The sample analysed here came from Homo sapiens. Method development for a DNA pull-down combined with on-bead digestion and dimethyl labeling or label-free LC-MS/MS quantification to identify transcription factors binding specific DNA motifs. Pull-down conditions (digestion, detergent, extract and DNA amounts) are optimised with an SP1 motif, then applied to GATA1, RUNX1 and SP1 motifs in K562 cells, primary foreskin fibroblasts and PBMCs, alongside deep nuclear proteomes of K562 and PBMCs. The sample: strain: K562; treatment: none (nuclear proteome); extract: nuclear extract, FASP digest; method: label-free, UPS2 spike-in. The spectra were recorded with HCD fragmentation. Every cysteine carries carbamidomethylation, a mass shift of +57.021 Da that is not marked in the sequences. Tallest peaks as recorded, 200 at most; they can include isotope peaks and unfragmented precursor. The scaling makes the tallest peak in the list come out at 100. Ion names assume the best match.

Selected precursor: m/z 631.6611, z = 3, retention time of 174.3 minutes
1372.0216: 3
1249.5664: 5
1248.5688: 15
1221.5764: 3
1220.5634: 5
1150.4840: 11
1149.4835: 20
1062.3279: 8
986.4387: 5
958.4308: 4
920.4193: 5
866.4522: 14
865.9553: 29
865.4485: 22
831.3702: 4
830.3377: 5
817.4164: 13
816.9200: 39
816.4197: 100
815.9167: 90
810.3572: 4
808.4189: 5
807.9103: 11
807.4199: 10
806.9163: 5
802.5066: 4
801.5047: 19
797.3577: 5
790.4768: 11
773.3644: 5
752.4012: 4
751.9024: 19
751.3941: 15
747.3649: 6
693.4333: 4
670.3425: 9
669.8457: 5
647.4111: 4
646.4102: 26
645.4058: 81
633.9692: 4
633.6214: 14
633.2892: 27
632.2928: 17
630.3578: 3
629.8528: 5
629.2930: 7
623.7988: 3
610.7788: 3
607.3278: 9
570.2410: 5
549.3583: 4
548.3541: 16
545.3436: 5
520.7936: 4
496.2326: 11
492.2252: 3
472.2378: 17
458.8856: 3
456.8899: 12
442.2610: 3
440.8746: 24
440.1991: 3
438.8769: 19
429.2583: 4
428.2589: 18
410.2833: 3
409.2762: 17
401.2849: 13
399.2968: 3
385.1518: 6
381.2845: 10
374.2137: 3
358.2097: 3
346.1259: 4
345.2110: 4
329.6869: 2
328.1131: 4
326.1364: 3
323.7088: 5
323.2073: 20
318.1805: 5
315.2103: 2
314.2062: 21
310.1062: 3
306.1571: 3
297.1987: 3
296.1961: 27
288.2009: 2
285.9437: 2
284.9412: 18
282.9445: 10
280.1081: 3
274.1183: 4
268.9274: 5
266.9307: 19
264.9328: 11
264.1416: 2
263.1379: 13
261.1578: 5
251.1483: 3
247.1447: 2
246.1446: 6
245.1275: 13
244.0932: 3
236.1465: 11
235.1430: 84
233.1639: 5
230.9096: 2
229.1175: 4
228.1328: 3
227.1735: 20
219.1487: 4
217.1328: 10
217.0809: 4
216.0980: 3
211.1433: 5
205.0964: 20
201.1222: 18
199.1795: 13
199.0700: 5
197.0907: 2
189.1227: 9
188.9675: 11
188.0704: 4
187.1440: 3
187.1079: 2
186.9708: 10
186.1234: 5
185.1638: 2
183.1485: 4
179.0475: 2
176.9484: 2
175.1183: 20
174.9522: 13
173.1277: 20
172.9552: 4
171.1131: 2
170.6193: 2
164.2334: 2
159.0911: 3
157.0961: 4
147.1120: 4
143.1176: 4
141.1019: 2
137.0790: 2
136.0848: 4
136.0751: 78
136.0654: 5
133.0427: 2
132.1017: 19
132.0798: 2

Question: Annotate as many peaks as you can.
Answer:
136.08 imm(Y)
137.08 imm(Y)+i
159.09 imm(W)
175.12 y1
235.14 a2
236.15 a2+i
245.13 b2-H2O
263.14 b2
264.14 b2+i
288.20 y2
323.21 y5(2+)
323.71 y5(2+)+i
358.21 internal PFI
401.28 y3
548.35 y4
549.36 y4+i
629.85 y10(2+)
630.36 y10(2+)+i
645.41 y5
646.41 y5+i
647.41 y5+2i
751.39 y12(2+)
751.90 y12(2+)+i
752.40 y12(2+)+2i
806.92 y13-H2O(2+)
807.42 y13-H2O(2+)+i
815.92 y13(2+)
816.42 y13(2+)+i
816.92 y13(2+)+2i
817.42 y13(2+)+3i
865.45 y14(2+)
865.96 y14(2+)+i
866.45 y14(2+)+2i
1149.48 b9
1150.48 b9+i
1220.56 a10
1221.58 a10+i
1248.57 b10
1249.57 b10+i

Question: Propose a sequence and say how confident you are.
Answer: YVENERWDGVPFILR, probability 99%

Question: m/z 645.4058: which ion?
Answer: Ion: y5. m/z: 645.4058. Corresponds to the last 5 residues (PFILR), charge 1+.